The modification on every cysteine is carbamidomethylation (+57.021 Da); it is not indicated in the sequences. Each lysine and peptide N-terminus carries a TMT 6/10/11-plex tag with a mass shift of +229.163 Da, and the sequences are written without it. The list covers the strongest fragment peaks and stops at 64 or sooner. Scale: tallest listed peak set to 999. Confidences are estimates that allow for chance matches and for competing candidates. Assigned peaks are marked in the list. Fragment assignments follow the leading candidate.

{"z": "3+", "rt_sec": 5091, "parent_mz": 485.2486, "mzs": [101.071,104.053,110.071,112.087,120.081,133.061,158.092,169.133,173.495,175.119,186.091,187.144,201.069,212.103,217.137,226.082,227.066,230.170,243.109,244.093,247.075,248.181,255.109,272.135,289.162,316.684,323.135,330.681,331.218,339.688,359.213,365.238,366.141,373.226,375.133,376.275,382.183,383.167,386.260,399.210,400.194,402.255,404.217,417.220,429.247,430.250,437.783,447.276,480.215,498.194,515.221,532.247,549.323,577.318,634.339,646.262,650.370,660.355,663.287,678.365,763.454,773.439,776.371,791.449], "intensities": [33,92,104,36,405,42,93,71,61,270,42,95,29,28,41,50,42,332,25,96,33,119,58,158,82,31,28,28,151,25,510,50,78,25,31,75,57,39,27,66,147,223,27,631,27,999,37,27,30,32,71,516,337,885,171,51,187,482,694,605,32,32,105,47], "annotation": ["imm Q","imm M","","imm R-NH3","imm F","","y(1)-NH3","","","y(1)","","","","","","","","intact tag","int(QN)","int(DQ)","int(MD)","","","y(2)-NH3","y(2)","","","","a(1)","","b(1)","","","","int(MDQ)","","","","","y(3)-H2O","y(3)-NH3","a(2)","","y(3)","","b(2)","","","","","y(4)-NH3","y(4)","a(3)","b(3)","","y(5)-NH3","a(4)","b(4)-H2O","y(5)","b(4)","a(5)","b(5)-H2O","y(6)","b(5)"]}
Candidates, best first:
1) EAFTIMDQNR	90%
2) EAFTLMDQNR	5%
Leucine and isoleucine cannot be told apart here.
PTMs: only the fixed ones
Calculated monoisotopic mass: 1452.7234 Da
Mass error: +0.4 ppm
Matched intensity: 84%
Cleavages seen: 9 of 9
Precursor neutral mass: 1452.724 Da
Residues whose order the peaks leave open: none

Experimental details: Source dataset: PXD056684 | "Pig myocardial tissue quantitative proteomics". The material is from Sus scrofa domesticus. The sample: strain: Large White; material: myocardial tissue. Digestion was done with trypsin. Mass spectrometer Orbitrap Fusion, fragmentation HCD.